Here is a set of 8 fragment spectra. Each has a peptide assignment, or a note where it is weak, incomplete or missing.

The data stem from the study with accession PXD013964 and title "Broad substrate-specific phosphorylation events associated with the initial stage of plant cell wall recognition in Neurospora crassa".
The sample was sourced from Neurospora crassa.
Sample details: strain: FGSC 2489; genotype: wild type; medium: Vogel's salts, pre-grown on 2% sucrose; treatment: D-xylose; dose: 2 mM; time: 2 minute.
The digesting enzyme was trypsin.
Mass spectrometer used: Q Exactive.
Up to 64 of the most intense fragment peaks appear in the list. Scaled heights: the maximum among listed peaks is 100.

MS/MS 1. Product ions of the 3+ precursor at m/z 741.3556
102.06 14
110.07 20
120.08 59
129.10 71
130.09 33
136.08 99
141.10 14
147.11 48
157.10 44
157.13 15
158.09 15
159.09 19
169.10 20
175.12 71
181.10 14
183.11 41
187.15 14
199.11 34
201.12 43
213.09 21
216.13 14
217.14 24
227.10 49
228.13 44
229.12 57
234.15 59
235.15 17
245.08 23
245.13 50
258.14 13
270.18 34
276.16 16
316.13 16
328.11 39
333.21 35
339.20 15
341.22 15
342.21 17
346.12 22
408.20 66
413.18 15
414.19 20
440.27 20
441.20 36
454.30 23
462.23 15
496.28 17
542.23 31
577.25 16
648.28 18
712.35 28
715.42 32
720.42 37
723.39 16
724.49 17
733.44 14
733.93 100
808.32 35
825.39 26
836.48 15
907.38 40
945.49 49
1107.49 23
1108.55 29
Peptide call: LDETIPEWEYPEKEEVSK isolated at M+1 [0.90]
Source protein: Sec14 cytosolic factor (NCU02263, Q7S5A2)
Fragment matches: 147.11 (y_1), 234.15 (y_2), 333.21 (y_3), 945.49 (y_8), 1108.55 (y_9), 712.35 (y_11++), 825.39 (y_13++), 229.12 (b_2), 129.10 (y_1-H2O), 130.09 (y_1-NH3), 216.13 (y_2-H2O), 441.20 (b_4-H2O), 201.12 (a_2), 328.11 (internal DET-H2O), 346.12 (internal DET), 413.18 (internal PEW), 542.23 (internal PEWE), 102.06 (imm. E), 136.08 (imm. Y), 159.09 (imm. W)

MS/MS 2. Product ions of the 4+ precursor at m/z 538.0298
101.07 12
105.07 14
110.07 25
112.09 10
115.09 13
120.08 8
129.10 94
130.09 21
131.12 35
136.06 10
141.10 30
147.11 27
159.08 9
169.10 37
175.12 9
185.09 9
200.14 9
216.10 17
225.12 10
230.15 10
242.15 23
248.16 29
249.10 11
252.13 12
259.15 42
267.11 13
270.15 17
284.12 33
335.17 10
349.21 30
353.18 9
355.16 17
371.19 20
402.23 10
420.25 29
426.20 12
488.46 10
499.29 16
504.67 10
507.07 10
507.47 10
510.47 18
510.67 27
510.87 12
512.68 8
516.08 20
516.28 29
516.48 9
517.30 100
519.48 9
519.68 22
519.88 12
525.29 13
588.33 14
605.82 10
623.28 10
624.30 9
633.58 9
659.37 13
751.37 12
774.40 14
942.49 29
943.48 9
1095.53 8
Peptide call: LQEHDKQQAKPADAAPATTK isolated at M+1 [0.85]; else LQEHDKQQ[Deamidated]AKPADAAPATTK [0.05]; else LQEHDKQ[Deamidated]QAKPADAAPATTK [0.05]
Source protein: SAP domain-containing protein (NCU11259, A7UWA9)
Fragment matches (best match): 147.11 (y_1), 248.16 (y_2), 349.21 (y_3), 420.25 (y_4), 517.30 (y_5), 259.15 (y_5++), 588.33 (y_6), 659.37 (y_7), 774.40 (y_8), 942.49 (y_10), 242.15 (b_2), 371.19 (b_3), 623.28 (b_5), 751.37 (b_6), 129.10 (y_1-H2O), 130.09 (y_1-NH3), 230.15 (y_2-H2O), 402.23 (y_4-H2O), 499.29 (y_5-H2O), 225.12 (b_2-NH3), 353.18 (b_3-H2O), 141.10 (internal PA-CO), 169.10 (internal PA), 200.14 (internal AK), 249.10 (internal EH-H2O), 252.13 (internal PAT-H2O), 267.11 (internal EH), 270.15 (internal PAT), 284.12 (internal PAD), 355.16 (internal PADA), 426.20 (internal PADAA), 101.07 (imm. Q), 110.07 (imm. H)

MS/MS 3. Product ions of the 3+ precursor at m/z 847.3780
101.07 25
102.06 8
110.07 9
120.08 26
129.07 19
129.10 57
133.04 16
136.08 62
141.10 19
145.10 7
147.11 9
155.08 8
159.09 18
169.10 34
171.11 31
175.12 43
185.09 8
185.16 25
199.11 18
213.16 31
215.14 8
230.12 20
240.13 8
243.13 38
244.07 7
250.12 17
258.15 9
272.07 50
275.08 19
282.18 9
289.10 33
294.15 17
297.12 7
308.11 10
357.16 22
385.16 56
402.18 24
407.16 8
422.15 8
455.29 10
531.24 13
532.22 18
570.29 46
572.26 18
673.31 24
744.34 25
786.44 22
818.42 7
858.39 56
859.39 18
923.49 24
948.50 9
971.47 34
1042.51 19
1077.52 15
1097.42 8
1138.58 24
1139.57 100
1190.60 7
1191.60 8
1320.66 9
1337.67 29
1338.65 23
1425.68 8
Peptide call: QC[Carbamidomethyl]LFC[Carbamidomethyl]NYESPTPALNATHMER isolated at M+1 [0.98]
Source protein: C2H2 finger domain-containing protein (NCU04022, Q1K608)
Fragment matches: 175.12 (y_1), 572.26 (y_4), 673.31 (y_5), 744.34 (y_6), 858.39 (y_7), 971.47 (y_8), 1042.51 (y_9), 1139.57 (y_10), 570.29 (y_10++), 1337.67 (y_12), 289.10 (b_2), 402.18 (b_3), 272.07 (b_2-NH3), 385.16 (b_3-NH3), 531.24 (b_4-H2O), 532.22 (b_4-NH3), 1097.42 (b_8-H2O), 101.07 (a_1), 141.10 (internal PA-CO), 169.10 (internal PA), 171.11 (internal PT-CO), 185.09 (internal SP), 199.11 (internal PT), 275.08 (internal C[Carbamidomethyl]N), 282.18 (internal PAL), 308.11 (internal FC[Carbamidomethyl]), 407.16 (internal NYE), 422.15 (internal FC[Carbamidomethyl]N), 102.06 (imm. E), 110.07 (imm. H), 120.08 (imm. F), 133.04 (imm. C(cam)), 136.08 (imm. Y)

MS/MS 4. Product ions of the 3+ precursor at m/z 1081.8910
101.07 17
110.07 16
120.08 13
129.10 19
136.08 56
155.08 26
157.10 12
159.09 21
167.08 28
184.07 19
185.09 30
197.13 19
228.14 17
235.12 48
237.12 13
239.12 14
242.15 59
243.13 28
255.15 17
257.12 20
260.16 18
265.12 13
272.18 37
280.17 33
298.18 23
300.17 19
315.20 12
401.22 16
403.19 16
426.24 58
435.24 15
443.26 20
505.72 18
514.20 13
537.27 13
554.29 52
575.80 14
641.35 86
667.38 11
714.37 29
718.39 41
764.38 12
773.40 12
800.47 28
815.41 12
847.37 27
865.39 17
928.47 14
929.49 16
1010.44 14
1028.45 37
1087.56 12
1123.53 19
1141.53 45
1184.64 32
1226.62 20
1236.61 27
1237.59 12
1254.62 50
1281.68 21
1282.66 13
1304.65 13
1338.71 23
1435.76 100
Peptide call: HPWDDITYLLPSLQQPGPPGTEGRVEVQI isolated at M+1 [0.85]
Source protein: Probable ATP-citrate synthase subunit 1 (B14D6.310, Q8X097)
Fragment matches: 260.16 (y_2), 800.47 (y_7), 929.49 (y_8), 1087.56 (y_10), 1184.64 (y_11), 1281.68 (y_12), 641.35 (y_12++), 1338.71 (y_13), 1435.76 (y_14), 718.39 (y_14++), 235.12 (b_2), 865.39 (b_7), 1028.45 (b_8), 1141.53 (b_9), 1254.62 (b_10), 242.15 (y_2-H2O), 243.13 (y_2-NH3), 773.40 (y_15-H2O++), 403.19 (b_3-H2O), 847.37 (b_7-H2O), 1010.44 (b_8-H2O), 505.72 (b_8-H2O++), 1123.53 (b_9-H2O), 1236.61 (b_10-H2O), 1226.62 (a_10), 155.08 (internal PG), 157.10 (internal PS-CO), 167.08 (internal PS-H2O), 185.09 (internal PS), 228.14 (internal VQ), 237.12 (internal TY-CO), 257.12 (internal QQ), 265.12 (internal TY), 280.17 (internal LPS-H2O), 298.18 (internal LPS), 426.24 (internal PSLQ), 514.20 (internal PWDD), 554.29 (internal PSLQQ), 101.07 (imm. Q), 110.07 (imm. H), 136.08 (imm. Y), 159.09 (imm. W)

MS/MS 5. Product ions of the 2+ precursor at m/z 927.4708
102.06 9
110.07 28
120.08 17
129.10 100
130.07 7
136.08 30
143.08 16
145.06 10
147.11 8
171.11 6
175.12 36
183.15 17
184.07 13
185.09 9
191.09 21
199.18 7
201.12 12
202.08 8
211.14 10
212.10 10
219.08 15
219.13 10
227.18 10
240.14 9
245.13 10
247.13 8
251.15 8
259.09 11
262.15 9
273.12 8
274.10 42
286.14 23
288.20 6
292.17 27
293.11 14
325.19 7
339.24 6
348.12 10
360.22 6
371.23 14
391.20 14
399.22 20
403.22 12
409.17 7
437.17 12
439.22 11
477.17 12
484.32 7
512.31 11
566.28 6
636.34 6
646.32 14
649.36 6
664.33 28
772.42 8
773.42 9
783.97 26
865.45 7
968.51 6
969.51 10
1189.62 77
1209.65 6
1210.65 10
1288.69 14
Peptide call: SGEYKVPNLFVIDESR isolated at M+1 [0.99]
Source protein: Ser/Thr protein phosphatase (NCU09861, V5IL20)
Fragment matches: 175.12 (y_1), 262.15 (y_2), 391.20 (y_3), 865.45 (y_7), 1189.62 (y_10), 1288.69 (y_11), 145.06 (b_2), 274.10 (b_3), 437.17 (b_4), 664.33 (b_6), 636.34 (y_11-NH3++), 646.32 (b_6-H2O), 409.17 (a_4), 325.19 (internal PNL), 102.06 (imm. E), 120.08 (imm. F), 136.08 (imm. Y)

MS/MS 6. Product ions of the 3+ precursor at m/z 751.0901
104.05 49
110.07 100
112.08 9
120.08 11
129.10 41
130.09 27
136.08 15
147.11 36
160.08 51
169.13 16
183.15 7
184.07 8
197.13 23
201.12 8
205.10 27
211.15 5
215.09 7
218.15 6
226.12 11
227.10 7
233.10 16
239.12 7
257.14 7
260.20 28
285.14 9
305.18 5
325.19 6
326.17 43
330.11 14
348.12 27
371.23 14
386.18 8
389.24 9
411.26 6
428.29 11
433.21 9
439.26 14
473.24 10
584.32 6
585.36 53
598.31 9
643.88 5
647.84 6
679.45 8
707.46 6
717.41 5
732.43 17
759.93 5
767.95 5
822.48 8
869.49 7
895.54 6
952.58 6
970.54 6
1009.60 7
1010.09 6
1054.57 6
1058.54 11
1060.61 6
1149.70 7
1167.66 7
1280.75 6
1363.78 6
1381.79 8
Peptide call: MTDIINRPILLTHFPVEIK isolated at M+1 [0.99]
Source protein: asparagine--tRNA ligase (NCU06457, Q7RYW2)
Fragment matches: 147.11 (y_1), 260.20 (y_2), 389.24 (y_3), 585.36 (y_5), 732.43 (y_6), 869.49 (y_7), 970.54 (y_8), 895.54 (y_15++), 1009.60 (y_17++), 233.10 (b_2), 348.12 (b_3), 1054.57 (b_9), 1167.66 (b_10), 1280.75 (b_11), 1381.79 (b_12), 759.93 (b_13++), 129.10 (y_1-H2O), 130.09 (y_1-NH3), 371.23 (y_3-H2O), 215.09 (b_2-H2O), 330.11 (b_3-H2O), 1363.78 (b_12-H2O), 205.10 (a_2), 169.13 (internal PV-CO), 183.15 (internal PI-CO), 197.13 (internal PV), 211.15 (internal PI), 239.12 (internal TH), 257.14 (internal HF-CO), 285.14 (internal HF), 326.17 (internal PVE), 386.18 (internal THF), 439.26 (internal PVEI), 473.24 (internal FPVE), 104.05 (imm. M), 110.07 (imm. H), 120.08 (imm. F)

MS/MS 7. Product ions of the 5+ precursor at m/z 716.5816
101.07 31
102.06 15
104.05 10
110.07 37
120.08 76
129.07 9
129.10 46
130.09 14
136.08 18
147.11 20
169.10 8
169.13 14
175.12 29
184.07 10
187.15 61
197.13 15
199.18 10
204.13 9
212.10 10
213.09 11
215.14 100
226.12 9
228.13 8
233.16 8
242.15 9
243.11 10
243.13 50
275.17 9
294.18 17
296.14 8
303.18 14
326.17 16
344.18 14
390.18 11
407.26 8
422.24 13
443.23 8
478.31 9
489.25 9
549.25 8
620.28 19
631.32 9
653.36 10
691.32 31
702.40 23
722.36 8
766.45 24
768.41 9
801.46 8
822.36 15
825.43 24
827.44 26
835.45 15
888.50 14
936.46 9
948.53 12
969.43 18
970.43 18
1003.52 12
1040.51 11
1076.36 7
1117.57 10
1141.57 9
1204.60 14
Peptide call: LETIFNQVKPQVVIHTASPAAQSNDSVSHALFK isolated at M+2 [0.60]; else LETIFN[Deamidated]QVKPQVVIHTASPAAQSNDSVSHALFK isolated at M+1 [0.20]
Fragment matches (best match): 147.11 (y_1), 294.18 (y_2), 407.26 (y_3), 204.13 (y_3++), 478.31 (y_4), 702.40 (y_6), 801.46 (y_7), 888.50 (y_8), 1003.52 (y_9), 1117.57 (y_10), 1204.60 (y_11), 835.45 (y_24+++), 243.13 (b_2), 344.18 (b_3), 129.10 (y_1-H2O), 130.09 (y_1-NH3), 326.17 (b_3-H2O), 215.14 (a_2), 169.10 (internal PA), 226.12 (internal PQ), 228.13 (internal QV), 243.11 (internal NQ), 296.14 (internal SHA), 390.18 (internal FNQ), 489.25 (internal FNQV), 101.07 (imm. Q), 102.06 (imm. E), 110.07 (imm. H), 120.08 (imm. F)

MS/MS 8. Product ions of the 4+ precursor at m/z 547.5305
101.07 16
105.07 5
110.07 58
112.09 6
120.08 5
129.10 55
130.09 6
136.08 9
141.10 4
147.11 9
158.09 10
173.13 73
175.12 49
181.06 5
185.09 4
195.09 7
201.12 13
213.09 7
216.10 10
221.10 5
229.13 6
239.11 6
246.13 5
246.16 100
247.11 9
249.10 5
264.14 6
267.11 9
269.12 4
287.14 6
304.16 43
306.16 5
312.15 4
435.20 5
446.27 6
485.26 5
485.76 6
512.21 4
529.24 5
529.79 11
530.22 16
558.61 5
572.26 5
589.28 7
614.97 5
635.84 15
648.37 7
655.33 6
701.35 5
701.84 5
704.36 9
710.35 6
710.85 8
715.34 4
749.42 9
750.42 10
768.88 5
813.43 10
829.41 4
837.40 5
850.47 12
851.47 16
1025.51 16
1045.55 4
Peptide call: KSQPAHEHPDVLTRPMDAR isolated at M+2 [0.90]
Source protein: RNA binding protein (NCU06684, V5ILH6)
Fragment matches: 175.12 (y_1), 246.16 (y_2), 589.28 (y_5), 529.79 (y_9++), 635.84 (y_11++), 704.36 (y_12++), 768.88 (y_13++), 558.61 (y_14+++), 158.09 (y_1-NH3), 229.13 (y_2-NH3), 572.26 (y_5-NH3), 829.41 (y_7-NH3), 306.16 (internal PAH), 312.15 (internal PDV), 435.20 (internal PAHE), 101.07 (imm. Q), 110.07 (imm. H), 112.09 (imm. R-NH3)